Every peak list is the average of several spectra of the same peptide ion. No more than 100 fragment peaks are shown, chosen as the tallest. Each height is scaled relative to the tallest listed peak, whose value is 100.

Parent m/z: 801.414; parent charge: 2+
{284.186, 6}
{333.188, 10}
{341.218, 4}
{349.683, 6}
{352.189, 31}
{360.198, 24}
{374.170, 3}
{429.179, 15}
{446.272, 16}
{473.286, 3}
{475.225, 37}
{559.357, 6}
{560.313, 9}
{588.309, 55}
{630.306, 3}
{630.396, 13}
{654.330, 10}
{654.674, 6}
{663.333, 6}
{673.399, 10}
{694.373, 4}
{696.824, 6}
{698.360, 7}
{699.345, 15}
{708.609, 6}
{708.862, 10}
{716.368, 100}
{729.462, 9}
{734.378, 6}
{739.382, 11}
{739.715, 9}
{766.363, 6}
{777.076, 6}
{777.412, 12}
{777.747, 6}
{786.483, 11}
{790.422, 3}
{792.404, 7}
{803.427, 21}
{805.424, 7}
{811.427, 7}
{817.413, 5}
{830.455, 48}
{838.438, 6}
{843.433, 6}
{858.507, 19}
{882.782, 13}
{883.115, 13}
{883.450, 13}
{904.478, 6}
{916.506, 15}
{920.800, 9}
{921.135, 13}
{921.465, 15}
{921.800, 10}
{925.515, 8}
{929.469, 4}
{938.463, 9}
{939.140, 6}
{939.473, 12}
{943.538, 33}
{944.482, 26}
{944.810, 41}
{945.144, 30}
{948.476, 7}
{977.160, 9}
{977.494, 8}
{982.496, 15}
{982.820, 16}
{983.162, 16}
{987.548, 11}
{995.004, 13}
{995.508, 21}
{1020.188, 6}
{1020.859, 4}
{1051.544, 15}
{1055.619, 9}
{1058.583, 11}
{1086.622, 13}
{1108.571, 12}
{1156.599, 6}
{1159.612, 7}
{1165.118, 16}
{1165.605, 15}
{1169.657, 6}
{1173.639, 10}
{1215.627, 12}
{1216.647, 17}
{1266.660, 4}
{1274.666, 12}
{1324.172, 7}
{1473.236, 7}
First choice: C[+39.9949]ALTSDIEVAIITGR
Estimated confidence: fairly high
Could also be: n/a
Modified residues: cyclised carbamidomethylation on C1
Monoisotopic mass: 1600.8131 Da
Intensity explained: 10%
Bond coverage: 8 of 14
Fragment ions:
  858.507 y8+
  446.272 y4+
  429.179 b4+
  630.396 y6+
  1086.622 y10+
  1173.639 y11+
  333.188 y3+
  729.462 y7+
  792.404 precursor-H2O++
  559.357 y5+

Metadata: Source species: Escherichia coli. Fragmentation was done with HCD.